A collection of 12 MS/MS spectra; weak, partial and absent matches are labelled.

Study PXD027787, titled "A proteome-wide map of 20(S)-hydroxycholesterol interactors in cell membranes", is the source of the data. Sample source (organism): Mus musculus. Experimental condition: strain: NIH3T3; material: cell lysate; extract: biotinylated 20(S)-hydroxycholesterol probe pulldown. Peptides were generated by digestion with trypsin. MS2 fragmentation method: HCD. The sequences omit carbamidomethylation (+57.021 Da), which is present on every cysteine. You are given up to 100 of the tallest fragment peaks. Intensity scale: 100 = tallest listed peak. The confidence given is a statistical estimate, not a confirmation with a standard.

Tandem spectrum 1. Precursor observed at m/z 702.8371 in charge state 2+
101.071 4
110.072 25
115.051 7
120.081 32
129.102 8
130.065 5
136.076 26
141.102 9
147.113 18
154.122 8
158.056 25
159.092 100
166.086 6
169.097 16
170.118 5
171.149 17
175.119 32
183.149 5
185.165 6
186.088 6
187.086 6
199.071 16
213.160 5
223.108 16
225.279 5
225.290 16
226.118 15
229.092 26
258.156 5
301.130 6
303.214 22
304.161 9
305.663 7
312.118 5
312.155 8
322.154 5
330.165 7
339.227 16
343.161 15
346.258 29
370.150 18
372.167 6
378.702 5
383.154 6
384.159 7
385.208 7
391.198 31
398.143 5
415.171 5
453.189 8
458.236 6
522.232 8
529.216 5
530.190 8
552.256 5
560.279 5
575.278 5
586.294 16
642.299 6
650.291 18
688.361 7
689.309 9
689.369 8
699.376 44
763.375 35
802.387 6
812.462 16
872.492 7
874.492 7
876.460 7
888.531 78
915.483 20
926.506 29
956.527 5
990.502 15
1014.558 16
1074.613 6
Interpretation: [+43.0058]-NAWNIIQAEM[+15.9949]R (good)
PTMs: carbamylation on the N-terminus and oxidation on M10
Explained peaks: 175.119 y1; 322.154 y2; 522.232 y4; 650.291 y5; 763.375 y6; 876.460 y7; 990.502 y8; 158.056 b1; 229.092 b2; 415.171 b3; 529.216 b4; 642.299 b5; 258.156 y2-CH4SO; 458.236 y4-CH4SO; 586.294 y5-CH4SO; 699.376 y6-CH4SO; 812.462 y7-CH4SO; 926.506 y8-CH4SO; 398.143 b3-NH3; 372.167 internal AWN; 101.071 imm. Q; 159.092 imm. W

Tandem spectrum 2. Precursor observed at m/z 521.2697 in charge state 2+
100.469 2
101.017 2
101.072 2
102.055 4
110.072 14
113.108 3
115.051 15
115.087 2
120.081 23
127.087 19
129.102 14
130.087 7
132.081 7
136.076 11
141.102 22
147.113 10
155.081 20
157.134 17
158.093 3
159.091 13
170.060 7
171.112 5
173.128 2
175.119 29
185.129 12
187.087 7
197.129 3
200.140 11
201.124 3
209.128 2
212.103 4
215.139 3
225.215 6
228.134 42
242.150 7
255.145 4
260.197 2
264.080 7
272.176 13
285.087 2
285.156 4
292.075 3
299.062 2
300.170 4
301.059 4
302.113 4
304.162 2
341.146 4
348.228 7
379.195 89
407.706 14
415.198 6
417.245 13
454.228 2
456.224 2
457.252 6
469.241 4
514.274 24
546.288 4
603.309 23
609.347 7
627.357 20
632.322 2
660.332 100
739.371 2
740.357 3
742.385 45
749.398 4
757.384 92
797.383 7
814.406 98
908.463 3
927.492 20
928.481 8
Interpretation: [+43.0058]-ALGPGGELER (good)
PTMs: carbamylation on the N-terminus
Explained peaks: 175.119 y1; 304.162 y2; 417.245 y3; 546.288 y4; 603.309 y5; 660.332 y6; 757.384 y7; 379.195 y7++; 814.406 y8; 407.706 y8++; 927.492 y9; 115.051 b1; 228.134 b2; 285.156 b3; 158.093 y1-NH3; 739.371 y7-H2O; 740.357 y7-NH3; 797.383 y8-NH3; 200.140 a2; 127.087 internal GP-CO; 155.081 internal GP; 171.112 internal LG; 212.103 internal GPG; 341.146 internal PGGE; 454.228 internal PGGEL; 102.055 imm. E

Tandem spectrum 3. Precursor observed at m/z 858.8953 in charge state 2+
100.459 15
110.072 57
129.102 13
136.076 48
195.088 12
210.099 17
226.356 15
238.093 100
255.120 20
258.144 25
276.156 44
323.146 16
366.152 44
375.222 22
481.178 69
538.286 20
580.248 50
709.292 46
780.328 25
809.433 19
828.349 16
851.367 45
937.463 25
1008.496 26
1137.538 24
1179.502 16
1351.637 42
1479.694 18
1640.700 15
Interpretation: [+43.0058]-GHQDVEAAQAEYVEK (good)
PTMs: carbamylation on the N-terminus
Explained peaks: 276.156 y2; 375.222 y3; 538.286 y4; 937.463 y8; 1008.496 y9; 1137.538 y10; 1351.637 y12; 1479.694 y13; 238.093 b2; 366.152 b3; 481.178 b4; 580.248 b5; 709.292 b6; 780.328 b7; 851.367 b8; 1179.502 b11; 129.102 y1-H2O; 258.144 y2-H2O; 210.099 a2; 110.072 imm. H; 136.076 imm. Y

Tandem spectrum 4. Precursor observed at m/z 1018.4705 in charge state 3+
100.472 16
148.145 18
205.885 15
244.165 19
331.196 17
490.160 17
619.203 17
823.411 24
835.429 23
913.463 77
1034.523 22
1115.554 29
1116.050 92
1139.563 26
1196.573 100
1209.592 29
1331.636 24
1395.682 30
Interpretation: SASM[+15.9949]NESTPTGITDHIAQGPEPNLEESPK (good)
PTMs: oxidation on M4
Explained peaks: 244.165 y2; 331.196 y3; 913.463 y8; 1139.563 y10; 1196.573 y11; 1395.682 y13; 823.411 y15++; 1115.554 y21++; 1209.592 y23++; 490.160 b5-NH3; 619.203 b6-NH3

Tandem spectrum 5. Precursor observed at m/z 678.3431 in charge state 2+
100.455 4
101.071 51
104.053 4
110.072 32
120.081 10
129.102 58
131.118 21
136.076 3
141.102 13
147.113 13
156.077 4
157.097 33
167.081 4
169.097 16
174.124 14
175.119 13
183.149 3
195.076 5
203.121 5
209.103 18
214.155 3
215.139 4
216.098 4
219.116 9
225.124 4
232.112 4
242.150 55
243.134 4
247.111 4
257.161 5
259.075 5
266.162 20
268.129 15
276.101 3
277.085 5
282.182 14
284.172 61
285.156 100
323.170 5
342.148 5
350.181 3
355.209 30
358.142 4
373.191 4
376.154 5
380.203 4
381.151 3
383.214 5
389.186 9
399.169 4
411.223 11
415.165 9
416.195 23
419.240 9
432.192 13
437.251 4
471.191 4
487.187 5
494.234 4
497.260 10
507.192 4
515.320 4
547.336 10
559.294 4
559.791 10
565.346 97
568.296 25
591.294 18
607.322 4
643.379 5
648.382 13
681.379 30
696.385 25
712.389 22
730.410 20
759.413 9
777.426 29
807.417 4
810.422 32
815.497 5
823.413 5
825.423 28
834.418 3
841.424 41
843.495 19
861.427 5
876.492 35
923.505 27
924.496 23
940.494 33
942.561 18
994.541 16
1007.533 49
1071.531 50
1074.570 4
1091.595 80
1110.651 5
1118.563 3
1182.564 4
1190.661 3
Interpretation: [+43.0058]-LQMVEM[+15.9949]PLAHK (fair); else [+43.0058]-LQM[+15.9949]VEMPLAHK (speculative)
The doubt is over which residue is modified.
Explained peaks for the first candidate: 147.113 y1; 284.172 y2; 355.209 y3; 565.346 y5; 841.424 y7; 940.494 y8; 1071.531 y9; 157.097 b1; 285.156 b2; 416.195 b3; 266.162 y2-H2O; 648.382 y6-CH4SO; 777.426 y7-CH4SO; 823.413 y7-H2O; 876.492 y8-CH4SO; 1007.533 y9-CH4SO; 1182.564 y10-NH3; 591.294 y10-H2O++; 268.129 b2-NH3; 399.169 b3-NH3; 129.102 a1; 257.161 a2; 209.103 internal AH; 259.075 internal EM[+15.9949]-H2O; 277.085 internal EM[+15.9949]; 282.182 internal PLA; 358.142 internal VEM[+15.9949]-H2O; 376.154 internal VEM[+15.9949]; 419.240 internal PLAH; 507.192 internal MVEM[+15.9949]; 101.071 imm. Q; 104.053 imm. M; 110.072 imm. H

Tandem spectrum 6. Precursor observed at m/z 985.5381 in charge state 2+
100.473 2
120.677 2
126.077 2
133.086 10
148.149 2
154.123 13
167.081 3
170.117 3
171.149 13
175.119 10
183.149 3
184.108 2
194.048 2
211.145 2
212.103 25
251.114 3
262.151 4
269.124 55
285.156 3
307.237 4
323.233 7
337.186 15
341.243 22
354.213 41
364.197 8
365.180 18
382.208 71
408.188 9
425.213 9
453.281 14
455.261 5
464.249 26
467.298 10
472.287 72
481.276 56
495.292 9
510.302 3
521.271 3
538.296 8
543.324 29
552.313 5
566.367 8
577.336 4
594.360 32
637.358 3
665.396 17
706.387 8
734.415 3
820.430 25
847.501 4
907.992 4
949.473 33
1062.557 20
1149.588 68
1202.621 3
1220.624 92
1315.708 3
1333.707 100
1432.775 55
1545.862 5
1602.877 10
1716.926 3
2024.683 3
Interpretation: [+43.0058]-LPNGLVIASLENYAPLSR (speculative)
Explained peaks: 175.119 y1; 262.151 y2; 472.287 y4; 543.324 y5; 706.387 y6; 820.430 y7; 949.473 y8; 1062.557 y9; 1149.588 y10; 1220.624 y11; 1333.707 y12; 1432.775 y13; 1545.862 y14; 1602.877 y15; 1716.926 y16; 425.213 b4; 538.296 b5; 455.261 y4-NH3; 1202.621 y11-H2O; 1315.708 y12-H2O; 408.188 b4-NH3; 521.271 b5-NH3; 510.302 a5; 183.149 internal PL-CO; 184.108 internal PN-CO; 211.145 internal PL; 212.103 internal PN; 269.124 internal PNG; 285.156 internal NGL; 382.208 internal PNGL; 481.276 internal PNGLV; 594.360 internal PNGLVI

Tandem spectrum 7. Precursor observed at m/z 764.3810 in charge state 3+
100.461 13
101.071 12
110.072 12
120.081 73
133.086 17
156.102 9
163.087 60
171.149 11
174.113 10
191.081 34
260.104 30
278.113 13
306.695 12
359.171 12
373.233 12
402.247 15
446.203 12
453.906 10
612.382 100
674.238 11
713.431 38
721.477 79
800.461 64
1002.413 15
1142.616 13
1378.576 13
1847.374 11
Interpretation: [+43.0058]-FSVSLQHFCGGDLSTPIQVR (tentative)
Explained peaks: 402.247 y3; 612.382 y5; 306.695 y5++; 713.431 y6; 800.461 y7; 1142.616 y11; 191.081 b1; 278.113 b2; 1378.576 b12; 260.104 b2-H2O; 359.171 b3-H2O; 446.203 b4-H2O; 163.087 a1; 101.071 imm. Q; 110.072 imm. H; 120.081 imm. F

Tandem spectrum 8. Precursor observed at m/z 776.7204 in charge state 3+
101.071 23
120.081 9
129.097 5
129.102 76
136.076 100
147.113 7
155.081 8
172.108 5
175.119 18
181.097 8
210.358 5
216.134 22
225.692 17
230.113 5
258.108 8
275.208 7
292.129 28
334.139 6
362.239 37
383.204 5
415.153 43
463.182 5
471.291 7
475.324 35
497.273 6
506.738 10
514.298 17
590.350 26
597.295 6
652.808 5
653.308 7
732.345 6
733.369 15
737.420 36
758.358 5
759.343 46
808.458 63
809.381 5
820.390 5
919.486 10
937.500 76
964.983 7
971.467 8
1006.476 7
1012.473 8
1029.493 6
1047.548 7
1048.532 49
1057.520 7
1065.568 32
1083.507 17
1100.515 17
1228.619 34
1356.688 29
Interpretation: [+43.0058]-KQTIENSQGAYQEAFDISKK (good)
PTMs: carbamylation on the N-terminus
Explained peaks: 147.113 y1; 275.208 y2; 362.239 y3; 475.324 y4; 590.350 y5; 737.420 y6; 808.458 y7; 937.500 y8; 1065.568 y9; 1228.619 y10; 1356.688 y12; 172.108 b1; 514.298 b4; 1029.493 b9; 129.102 y1-H2O; 919.486 y8-H2O; 1047.548 y9-H2O; 1048.532 y9-NH3; 1006.476 y18-NH3++; 383.204 b3-H2O; 497.273 b4-NH3; 1012.473 b9-NH3; 506.738 b9-NH3++; 1083.507 b10-NH3; 216.134 internal SK; 230.113 internal QT; 258.108 internal QE; 292.129 internal YQ; 334.139 internal AFD; 463.182 internal EAFD; 101.071 imm. Q; 120.081 imm. F; 136.076 imm. Y

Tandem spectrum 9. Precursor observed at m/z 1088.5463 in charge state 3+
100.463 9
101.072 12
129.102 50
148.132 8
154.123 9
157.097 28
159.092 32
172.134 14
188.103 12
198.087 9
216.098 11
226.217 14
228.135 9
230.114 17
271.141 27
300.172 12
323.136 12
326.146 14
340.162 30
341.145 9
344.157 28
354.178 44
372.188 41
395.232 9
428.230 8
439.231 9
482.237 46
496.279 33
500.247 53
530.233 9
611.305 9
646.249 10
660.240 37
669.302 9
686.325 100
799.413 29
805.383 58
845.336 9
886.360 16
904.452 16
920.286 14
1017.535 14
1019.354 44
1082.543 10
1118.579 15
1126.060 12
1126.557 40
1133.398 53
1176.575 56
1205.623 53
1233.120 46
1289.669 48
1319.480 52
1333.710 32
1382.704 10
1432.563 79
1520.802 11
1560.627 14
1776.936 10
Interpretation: [+43.0058]-INTQWLLTSGTTEANAWKSTLVGHDTFTK (good)
PTMs: carbamylation on the N-terminus
Explained peaks: 395.232 y3; 496.279 y4; 611.305 y5; 805.383 y7; 904.452 y8; 1017.535 y9; 1118.579 y10; 1205.623 y11; 1333.710 y12; 1082.543 y20++; 1126.060 y21++; 1176.575 y22++; 1233.120 y23++; 1289.669 y24++; 1382.704 y25++; 157.097 b1; 271.141 b2; 372.188 b3; 500.247 b4; 686.325 b5; 799.413 b6; 354.178 b3-H2O; 482.237 b4-H2O; 669.302 b5-NH3; 129.102 a1; 188.103 internal NT-CO; 198.087 internal NT-H2O; 216.098 internal NT; 230.114 internal TQ; 300.172 internal WL; 326.146 internal NTQ-H2O; 344.157 internal NTQ; 428.230 internal QWL; 530.233 internal NTQW; 101.072 imm. Q; 159.092 imm. W

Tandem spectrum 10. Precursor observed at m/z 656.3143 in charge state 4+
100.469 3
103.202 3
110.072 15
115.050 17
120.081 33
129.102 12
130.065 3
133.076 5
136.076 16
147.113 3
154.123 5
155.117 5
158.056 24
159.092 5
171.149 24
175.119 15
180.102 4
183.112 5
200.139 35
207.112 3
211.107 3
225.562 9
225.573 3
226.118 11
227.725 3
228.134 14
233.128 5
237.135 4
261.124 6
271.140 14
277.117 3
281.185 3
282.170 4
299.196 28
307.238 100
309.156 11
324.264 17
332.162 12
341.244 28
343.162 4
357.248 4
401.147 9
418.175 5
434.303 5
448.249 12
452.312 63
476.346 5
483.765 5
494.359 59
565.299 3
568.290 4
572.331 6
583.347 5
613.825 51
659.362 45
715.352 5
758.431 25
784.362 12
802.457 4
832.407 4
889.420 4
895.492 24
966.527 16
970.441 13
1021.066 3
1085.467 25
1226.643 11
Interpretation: [+43.0058]-NLM[+15.9949]ALDKDSFSDPYAHVSFLHR (fair)
Explained peaks: 175.119 y1; 572.331 y4; 659.362 y5; 758.431 y6; 895.492 y7; 448.249 y7++; 966.527 y8; 483.765 y8++; 565.299 y9++; 1226.643 y10; 613.825 y10++; 889.420 y15++; 158.056 b1; 271.140 b2; 418.175 b3; 401.147 b3-NH3; 332.162 internal LM[+15.9949]A; 568.290 internal PYAHV; 110.072 imm. H; 120.081 imm. F; 136.076 imm. Y

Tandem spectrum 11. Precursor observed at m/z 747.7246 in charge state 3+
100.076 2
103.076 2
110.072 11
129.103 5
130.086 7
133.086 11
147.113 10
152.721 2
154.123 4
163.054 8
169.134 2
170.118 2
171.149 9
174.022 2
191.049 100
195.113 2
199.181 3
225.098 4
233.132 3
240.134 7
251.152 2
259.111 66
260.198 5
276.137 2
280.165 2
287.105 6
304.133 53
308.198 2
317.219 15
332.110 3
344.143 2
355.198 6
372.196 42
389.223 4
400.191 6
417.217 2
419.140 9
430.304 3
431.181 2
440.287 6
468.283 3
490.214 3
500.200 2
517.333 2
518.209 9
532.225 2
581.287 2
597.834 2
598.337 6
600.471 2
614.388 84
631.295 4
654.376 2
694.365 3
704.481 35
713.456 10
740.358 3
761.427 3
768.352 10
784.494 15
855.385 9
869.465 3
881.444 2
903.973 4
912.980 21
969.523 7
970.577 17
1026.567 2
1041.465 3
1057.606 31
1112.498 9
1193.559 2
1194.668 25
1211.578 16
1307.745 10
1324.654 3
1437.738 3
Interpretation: [+43.0058]-M[+15.9949]LISSEDVLHSWAVPSLGLK (good)
PTMs: carbamylation on the N-terminus and oxidation on M1
Explained peaks: 147.113 y1; 260.198 y2; 317.219 y3; 430.304 y4; 517.333 y5; 614.388 y6; 713.456 y7; 784.494 y8; 970.577 y9; 1057.606 y10; 1194.668 y11; 597.834 y11++; 1307.745 y12; 654.376 y12++; 761.427 y14++; 869.465 y16++; 912.980 y17++; 969.523 y18++; 191.049 b1; 304.133 b2; 417.217 b3; 129.103 y1-H2O; 130.086 y1-NH3; 903.973 y17-H2O++; 240.134 b2-CH4SO; 163.054 a1; 276.137 a2; 389.223 a3; 225.098 internal HS; 251.152 internal LH; 332.110 internal SED; 344.143 internal EDV; 355.198 internal AVPS; 419.140 internal SSED; 431.181 internal SEDV; 468.283 internal PSLGL; 110.072 imm. H

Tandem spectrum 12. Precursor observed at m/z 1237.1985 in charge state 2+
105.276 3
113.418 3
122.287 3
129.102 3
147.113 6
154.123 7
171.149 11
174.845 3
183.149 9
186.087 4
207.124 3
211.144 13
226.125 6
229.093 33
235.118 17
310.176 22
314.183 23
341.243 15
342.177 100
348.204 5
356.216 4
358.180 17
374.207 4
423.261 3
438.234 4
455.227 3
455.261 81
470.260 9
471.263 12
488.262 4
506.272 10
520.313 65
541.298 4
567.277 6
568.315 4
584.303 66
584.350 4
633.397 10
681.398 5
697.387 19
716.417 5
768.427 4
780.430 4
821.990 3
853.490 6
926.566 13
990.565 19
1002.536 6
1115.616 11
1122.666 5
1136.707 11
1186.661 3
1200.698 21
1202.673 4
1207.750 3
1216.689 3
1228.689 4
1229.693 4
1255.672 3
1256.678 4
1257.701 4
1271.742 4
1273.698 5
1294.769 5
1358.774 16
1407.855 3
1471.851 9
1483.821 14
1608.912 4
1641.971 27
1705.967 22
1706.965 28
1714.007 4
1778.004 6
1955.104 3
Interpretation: [+43.0058]-ANLLEIAPHLSAPLPIM[+15.9949]LPLYK (good)
PTMs: carbamylation on the N-terminus and oxidation on M17
Explained peaks: 147.113 y1; 310.176 y2; 423.261 y3; 520.313 y4; 633.397 y5; 780.430 y6; 990.565 y8; 1200.698 y10; 1271.742 y11; 1358.774 y12; 1471.851 y13; 1608.912 y14; 1705.967 y15; 853.490 y15++; 229.093 b2; 342.177 b3; 455.261 b4; 584.303 b5; 697.387 b6; 768.427 b7; 1002.536 b9; 1115.616 b10; 1273.698 b12; 1483.821 b14; 129.102 y1-H2O; 926.566 y8-CH4SO; 1136.707 y10-CH4SO; 1207.750 y11-CH4SO; 1294.769 y12-CH4SO; 1407.855 y13-CH4SO; 1641.971 y15-CH4SO; 438.234 b4-NH3; 567.277 b5-NH3; 1255.672 b12-H2O; 1256.678 b12-NH3; 314.183 a3; 1228.689 precursor-NH3++; 183.149 internal PL-CO; 207.124 internal PH-CO; 211.144 internal PL; 235.118 internal PH; 348.204 internal PHL; 356.216 internal LLE; 358.180 internal PIM[+15.9949]; 374.207 internal PLY; 470.260 internal NLLE; 471.263 internal LPIM[+15.9949]; 506.272 internal PHLSA; 568.315 internal PLPIM[+15.9949]; 681.398 internal PLPIM[+15.9949]L; 1706.965 y15 isotope